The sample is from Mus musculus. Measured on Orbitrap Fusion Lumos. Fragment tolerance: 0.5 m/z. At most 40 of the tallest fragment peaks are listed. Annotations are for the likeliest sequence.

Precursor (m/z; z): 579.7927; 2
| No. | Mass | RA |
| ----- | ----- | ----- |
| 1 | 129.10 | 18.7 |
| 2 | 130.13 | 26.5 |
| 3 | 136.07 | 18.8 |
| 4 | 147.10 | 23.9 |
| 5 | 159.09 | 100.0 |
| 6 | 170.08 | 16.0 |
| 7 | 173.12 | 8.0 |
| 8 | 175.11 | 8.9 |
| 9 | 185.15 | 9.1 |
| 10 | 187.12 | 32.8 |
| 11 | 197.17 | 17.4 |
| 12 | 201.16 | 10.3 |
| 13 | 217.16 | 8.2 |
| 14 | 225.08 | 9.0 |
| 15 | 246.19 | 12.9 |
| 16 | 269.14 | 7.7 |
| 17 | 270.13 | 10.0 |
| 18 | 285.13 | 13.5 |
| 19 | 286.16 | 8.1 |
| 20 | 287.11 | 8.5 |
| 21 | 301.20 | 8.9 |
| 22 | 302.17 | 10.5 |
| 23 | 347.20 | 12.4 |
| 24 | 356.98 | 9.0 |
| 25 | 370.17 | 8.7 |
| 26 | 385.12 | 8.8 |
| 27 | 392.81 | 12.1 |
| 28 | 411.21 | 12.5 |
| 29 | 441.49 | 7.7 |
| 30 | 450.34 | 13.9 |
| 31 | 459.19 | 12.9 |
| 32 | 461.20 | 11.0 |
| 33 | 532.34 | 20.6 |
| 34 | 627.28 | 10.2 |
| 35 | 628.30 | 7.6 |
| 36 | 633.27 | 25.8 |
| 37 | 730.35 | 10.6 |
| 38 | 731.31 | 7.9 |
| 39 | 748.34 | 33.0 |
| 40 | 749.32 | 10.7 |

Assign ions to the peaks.
159.09 (imm(W)) | 748.34 (y7) | 633.27 (y6) | 147.10 (y1) | 532.34 (y5) | 129.10 (y1-H2O) | 197.17 (a2) | 246.19 (y2) | 411.21 (b3) | 347.20 (y3) | 461.20 (y4) | 749.32 (y7 iso1) | 730.35 (y7-H2O) | 627.28 (b5) | 225.08 (b2)

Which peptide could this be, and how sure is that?
(-nh3)-QLWDTANTVK
Assignment confidence: 99%
Alternative assignments: none in contention

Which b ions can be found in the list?
b2, b3 and b5.

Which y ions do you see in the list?
y1, y2, y3, y4, y5, y6 and y7.

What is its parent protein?
Glycogen [starch] synthase, muscle (Gys1, Q9Z1E4), residues 388 to 397.

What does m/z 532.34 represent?
Peak at m/z 532.34, assigned y5: the last 5 residues (ANTVK), charge 1+.